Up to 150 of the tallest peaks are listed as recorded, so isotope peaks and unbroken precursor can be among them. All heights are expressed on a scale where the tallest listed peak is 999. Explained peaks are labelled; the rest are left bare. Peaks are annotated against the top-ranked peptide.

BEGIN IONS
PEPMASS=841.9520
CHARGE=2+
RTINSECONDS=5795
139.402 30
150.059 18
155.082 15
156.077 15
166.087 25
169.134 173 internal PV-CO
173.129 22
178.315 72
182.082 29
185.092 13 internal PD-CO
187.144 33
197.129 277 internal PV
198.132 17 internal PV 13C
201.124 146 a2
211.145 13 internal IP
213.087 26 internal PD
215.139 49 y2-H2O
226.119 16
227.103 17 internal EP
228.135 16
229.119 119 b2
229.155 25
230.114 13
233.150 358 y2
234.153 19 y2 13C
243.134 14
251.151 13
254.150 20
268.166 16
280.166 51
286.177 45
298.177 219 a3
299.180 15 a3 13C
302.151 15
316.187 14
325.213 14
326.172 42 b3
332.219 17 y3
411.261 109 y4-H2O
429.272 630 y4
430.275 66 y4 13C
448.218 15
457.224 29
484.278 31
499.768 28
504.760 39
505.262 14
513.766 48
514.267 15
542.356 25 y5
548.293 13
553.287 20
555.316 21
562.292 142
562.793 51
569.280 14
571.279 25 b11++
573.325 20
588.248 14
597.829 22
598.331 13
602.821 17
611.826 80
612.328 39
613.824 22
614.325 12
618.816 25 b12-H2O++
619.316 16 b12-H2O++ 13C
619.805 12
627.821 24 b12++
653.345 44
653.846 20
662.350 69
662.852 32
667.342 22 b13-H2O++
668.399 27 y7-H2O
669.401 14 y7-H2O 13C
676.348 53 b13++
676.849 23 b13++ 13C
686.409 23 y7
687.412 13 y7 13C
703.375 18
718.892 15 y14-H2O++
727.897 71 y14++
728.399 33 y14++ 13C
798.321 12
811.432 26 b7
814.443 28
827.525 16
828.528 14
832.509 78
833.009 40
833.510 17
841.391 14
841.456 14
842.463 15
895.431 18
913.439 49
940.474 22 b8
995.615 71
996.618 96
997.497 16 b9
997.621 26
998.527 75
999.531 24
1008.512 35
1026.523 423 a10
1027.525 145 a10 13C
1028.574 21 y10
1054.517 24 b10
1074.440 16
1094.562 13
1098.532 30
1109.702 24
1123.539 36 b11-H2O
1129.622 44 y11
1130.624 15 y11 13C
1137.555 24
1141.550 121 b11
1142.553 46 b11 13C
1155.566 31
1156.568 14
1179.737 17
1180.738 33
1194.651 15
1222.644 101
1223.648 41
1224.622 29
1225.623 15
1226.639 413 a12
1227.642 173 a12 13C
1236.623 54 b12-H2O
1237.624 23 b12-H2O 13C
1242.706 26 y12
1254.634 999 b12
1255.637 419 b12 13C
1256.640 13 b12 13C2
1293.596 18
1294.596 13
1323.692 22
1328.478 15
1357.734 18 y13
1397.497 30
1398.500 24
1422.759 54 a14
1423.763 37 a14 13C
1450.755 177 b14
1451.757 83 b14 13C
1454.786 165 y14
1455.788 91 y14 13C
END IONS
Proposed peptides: {"VEPDLTREGGSIPVTL": "almost certain, 99%"}
Molecular formula: C73H123N19O26
Calculated mass: 1681.8887 Da
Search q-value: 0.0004
Species: Homo sapiens
Precursor neutral mass: 1681.889 Da
Cleavage: one end was not made by the enzyme
Order not fixed by the main ion series: V1-E2, T15-L16

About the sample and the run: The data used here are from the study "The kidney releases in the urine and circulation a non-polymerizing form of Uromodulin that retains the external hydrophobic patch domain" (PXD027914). Organism of origin: Homo sapiens. Experimental condition: method: Orbitrap Fusion Lumos, chymotrypsin digest, EThcD. Protease for the digest: chymotrypsin. Fragmentation by HCD.